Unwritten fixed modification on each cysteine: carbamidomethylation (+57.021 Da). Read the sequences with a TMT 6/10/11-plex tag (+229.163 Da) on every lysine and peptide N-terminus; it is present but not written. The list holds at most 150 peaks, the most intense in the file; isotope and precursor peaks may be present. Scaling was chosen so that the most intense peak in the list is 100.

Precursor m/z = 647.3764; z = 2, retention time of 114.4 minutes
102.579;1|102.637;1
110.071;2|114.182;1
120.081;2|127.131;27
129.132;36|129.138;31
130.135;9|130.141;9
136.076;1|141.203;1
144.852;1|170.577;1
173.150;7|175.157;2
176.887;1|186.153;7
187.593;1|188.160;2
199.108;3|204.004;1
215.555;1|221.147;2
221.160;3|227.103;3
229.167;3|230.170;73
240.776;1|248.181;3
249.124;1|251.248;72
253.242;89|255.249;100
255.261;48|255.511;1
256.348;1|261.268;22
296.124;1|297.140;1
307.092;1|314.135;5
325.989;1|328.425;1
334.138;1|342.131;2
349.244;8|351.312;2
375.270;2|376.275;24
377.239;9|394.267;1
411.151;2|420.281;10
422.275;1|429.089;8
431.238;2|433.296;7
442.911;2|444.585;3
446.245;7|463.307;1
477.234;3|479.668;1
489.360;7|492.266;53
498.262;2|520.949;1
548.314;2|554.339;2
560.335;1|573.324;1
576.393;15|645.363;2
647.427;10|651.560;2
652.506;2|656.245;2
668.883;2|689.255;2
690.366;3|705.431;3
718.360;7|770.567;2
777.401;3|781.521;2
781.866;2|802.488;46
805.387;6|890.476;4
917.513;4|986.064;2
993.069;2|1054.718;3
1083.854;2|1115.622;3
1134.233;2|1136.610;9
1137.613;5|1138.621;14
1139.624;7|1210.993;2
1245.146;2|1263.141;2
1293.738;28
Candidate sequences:
1) FDPESLK (99%)
Modifications: only the fixed ones; Molecular formula: C54[13C]8H98N10[15N]2O17; Calculated monoisotopic mass: 1292.7382 Da; Matched intensity: 43%; Taxon: Cyprinodon variegatus; Measured neutral mass: 1292.738 Da
Ion assignments:
376.275	y1
489.360	y2
576.393	y3
705.431	y4
802.488	y5
917.513	y6
377.239	b1
492.266	b2
718.360	b4
805.387	b5
349.244	a1
690.366	a4
777.401	a5
1293.738	precursor
296.124	int. PES-H2O
314.135	int. PES
342.131	int. DPE
120.081	imm(F)
230.170	intact tag
127.131	reporter
129.132	reporter
129.138	reporter
130.135	reporter
130.141	reporter

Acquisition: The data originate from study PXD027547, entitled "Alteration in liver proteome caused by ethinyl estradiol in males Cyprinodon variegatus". In terms of species, the sample is from Cyprinodon variegatus. Digestion of the proteins employed trypsin. Spectra from LTQ Orbitrap Elite.